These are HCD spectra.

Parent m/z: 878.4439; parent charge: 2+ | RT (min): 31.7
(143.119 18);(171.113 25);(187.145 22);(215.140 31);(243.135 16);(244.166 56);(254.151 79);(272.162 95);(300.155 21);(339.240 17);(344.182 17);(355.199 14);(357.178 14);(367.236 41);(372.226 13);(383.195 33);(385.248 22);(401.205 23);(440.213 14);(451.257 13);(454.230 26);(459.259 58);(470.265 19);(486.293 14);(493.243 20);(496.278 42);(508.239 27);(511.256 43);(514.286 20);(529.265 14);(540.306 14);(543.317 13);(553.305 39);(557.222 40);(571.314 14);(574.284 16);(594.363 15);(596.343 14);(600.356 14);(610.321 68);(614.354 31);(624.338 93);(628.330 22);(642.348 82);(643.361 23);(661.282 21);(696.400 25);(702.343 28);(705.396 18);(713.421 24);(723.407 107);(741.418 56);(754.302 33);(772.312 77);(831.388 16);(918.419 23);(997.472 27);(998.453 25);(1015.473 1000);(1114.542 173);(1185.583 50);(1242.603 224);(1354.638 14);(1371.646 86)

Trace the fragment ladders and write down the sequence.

For the precursor at m/z 878.4439 in charge state 2+, the neutral mass is 1754.873 Da.

y series from the C-terminal end, starting value H2O + H+ (19.018):
y2 244.166: +225.148 = a gap (could be K + P, in either order)
y3 372.226: +128.060 = Q
y4 459.259: +87.033 = S
y5 574.284: +115.025 = D
y6 702.343: +128.059 = Q
y7 831.388: +129.045 = E
y8 918.419: +87.031 = S
y9 1015.473: +97.054 = P
y10 1114.542: +99.069 = V
y11 1185.583: +71.041 = A
y12 1242.603: +57.020 = G
y13 1371.646: +129.043 = E
Remaining mass between the last y ion and MH+: 384.23 = unidentified residues

b ladder, starting at 1.007 for a proton, read from the N-terminus:
b2 171.113: +170.106 = a gap (could be A + V, or G + L/I, in either order)
b3 272.162: +101.049 = T
b4 385.248: +113.086 = L/I
b5 514.286: +129.038 = E
b6 571.314: +57.028 = G
b7 642.348: +71.034 = A
b8 741.418: +99.070 = V

Sequence with mass gaps: <170.106>TLEGAVPSEQDSQ<225.148>. Read L as L or I.

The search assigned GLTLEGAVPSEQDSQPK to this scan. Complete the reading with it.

GL weighs 170.106, for the gap of 170.106.
PK weighs 225.148, for the gap of 225.148.
Its calculated mass is 1754.869 Da, and the precursor gives 1754.873.

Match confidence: firm, 99%
Annotated peaks:
143.119 → a2
171.113 → b2
187.145 → LT-CO internal
215.140 → LT internal
243.135 → LE internal
244.166 → y2
254.151 → b3-H2O
272.162 → b3
300.155 → LEG internal
344.182 → TLE internal
355.199 → y3-NH3
357.178 → EGAV internal
367.236 → b4-H2O
372.226 → y3
385.248 → b4
401.205 → TLEG internal
459.259 → y4
486.293 → a5
496.278 → b5-H2O
508.239 → y9^2
514.286 → b5
543.317 → a6
553.305 → b6-H2O
557.222 → PSEQD internal
571.314 → b6
574.284 → y5
614.354 → a7
624.338 → b7-H2O
642.348 → b7
702.343 → y6
713.421 → a8
723.407 → b8-H2O
741.418 → b8
831.388 → y7
918.419 → y8
998.453 → y9-NH3
1015.473 → y9
1114.542 → y10
1185.583 → y11
1242.603 → y12
1371.646 → y13